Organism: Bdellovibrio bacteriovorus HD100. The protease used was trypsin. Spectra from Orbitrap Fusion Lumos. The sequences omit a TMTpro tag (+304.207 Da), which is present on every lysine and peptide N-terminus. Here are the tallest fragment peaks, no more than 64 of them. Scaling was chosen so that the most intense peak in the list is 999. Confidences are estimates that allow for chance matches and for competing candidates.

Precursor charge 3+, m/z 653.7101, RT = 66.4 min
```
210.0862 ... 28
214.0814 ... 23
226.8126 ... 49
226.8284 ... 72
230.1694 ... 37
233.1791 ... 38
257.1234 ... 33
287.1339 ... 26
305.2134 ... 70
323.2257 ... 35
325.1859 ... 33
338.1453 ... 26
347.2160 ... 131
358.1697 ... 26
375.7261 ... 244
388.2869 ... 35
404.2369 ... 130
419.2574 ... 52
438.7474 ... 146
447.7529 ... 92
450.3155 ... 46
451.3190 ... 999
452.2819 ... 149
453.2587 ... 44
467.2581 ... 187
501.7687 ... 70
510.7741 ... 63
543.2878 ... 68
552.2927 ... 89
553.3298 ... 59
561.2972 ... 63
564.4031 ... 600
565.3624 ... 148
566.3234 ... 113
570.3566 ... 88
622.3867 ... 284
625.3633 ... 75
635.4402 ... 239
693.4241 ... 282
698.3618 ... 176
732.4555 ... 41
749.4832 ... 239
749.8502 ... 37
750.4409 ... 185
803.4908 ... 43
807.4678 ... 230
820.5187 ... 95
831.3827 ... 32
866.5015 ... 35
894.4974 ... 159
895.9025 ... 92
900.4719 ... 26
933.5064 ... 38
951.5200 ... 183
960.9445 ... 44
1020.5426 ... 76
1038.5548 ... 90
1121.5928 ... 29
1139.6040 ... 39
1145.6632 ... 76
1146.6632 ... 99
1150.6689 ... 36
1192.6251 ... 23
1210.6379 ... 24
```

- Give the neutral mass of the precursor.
  A neutral mass of 1958.108 Da follows from (m/z − 1.00728) × 3.

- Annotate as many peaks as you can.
  451.3190  y1
564.4031  y2
635.4402  y3
749.4832  y4
820.5187  y5
452.2819  b1
565.3624  b2
622.3867  b3
693.4241  b4
750.4409  b5
807.4678  b6
894.4974  b7
951.5200  b8
1038.5548  b9
1139.6040  b10
1210.6379  b11
732.4555  y4-NH3
803.4908  y5-NH3
933.5064  b8-H2O
1020.5426  b9-H2O
1121.5928  b10-H2O
1192.6251  b11-H2O
866.5015  a7
257.1234  ANA internal
287.1339  TAN internal
358.1697  TANA internal
305.2134  whole tag

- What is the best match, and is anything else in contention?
  * FLGAGGSGSTANAIK 99%

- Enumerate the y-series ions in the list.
  y1, y2, y3, y4 and y5.

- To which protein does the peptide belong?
  Subtilisin like serine protease (Bd2545, Q6MK66), residues 260 to 274.